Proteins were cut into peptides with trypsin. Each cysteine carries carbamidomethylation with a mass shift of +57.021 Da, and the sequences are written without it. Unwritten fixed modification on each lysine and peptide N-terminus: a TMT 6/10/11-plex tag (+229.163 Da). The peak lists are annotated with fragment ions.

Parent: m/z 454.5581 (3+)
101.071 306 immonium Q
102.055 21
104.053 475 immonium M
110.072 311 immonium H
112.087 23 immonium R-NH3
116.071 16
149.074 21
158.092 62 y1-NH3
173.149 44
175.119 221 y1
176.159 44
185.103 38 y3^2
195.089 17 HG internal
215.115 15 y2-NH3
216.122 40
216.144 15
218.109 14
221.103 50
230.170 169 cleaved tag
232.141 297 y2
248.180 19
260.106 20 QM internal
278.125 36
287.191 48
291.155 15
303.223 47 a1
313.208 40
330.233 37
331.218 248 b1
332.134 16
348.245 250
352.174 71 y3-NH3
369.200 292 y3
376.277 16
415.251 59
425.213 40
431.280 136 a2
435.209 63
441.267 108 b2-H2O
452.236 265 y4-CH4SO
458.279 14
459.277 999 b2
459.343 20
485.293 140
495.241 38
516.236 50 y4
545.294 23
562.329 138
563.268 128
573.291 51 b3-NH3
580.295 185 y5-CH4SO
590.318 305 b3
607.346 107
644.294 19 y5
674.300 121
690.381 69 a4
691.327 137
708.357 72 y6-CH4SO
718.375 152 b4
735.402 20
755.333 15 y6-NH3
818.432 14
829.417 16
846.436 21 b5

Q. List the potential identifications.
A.
- TQMQQM[Oxidation]HGR, 99%

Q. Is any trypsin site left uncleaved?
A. No site was missed.

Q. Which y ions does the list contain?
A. y1, y2, y3, y4 and y5.

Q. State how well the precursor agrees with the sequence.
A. Error -1.3 ppm vs. calculated m/z 454.5587.

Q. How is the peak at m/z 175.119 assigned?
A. mz=175.119; ion=y1; description=the last residue (R), charge 1+